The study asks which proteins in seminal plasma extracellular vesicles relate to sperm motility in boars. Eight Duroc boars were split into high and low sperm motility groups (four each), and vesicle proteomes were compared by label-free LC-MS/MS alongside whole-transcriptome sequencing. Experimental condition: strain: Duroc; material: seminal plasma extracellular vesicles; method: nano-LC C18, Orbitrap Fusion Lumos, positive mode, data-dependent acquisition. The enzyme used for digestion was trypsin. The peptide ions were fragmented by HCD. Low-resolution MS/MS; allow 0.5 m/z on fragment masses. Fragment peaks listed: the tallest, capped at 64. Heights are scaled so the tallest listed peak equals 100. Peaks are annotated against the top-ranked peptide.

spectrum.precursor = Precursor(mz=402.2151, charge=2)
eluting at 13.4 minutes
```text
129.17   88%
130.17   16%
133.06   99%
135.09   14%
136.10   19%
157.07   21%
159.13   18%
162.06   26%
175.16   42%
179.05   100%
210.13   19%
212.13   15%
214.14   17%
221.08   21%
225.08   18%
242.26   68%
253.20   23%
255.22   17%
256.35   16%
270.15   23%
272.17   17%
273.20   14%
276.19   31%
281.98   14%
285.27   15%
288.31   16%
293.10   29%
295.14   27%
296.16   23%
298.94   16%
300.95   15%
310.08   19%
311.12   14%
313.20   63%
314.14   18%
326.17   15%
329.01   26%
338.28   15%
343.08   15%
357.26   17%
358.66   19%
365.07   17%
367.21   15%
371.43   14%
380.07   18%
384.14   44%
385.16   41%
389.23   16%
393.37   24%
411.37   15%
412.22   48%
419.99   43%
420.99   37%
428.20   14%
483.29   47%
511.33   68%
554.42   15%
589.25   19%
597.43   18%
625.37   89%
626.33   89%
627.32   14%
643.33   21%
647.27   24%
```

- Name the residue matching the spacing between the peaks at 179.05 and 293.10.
  Taking the difference yields 114.05, in agreement with asparagine (N), residue mass 114.04.

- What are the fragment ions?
  179.05 = y1, 625.37 = b6, 129.17 = a2, 511.33 = b5, 313.20 = b3, 412.22 = b4, 293.10 = y2, 295.14 = b3-18, 647.27 = y5, 393.37 = prec-18^2, 157.07 = b2, 285.27 = a3

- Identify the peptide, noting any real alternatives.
  GVRVVNC(+57.02)
P(correct): 95%

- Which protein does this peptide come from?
  D-3-phosphoglycerate dehydrogenase (PHGDH, A5GFY8), residues 228 to 234; the same sequence is also encoded elsewhere (other genes: 5).

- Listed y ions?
  y1, y2 and y5.

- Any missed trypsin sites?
  The chain stayed uncut after R3, which makes 1.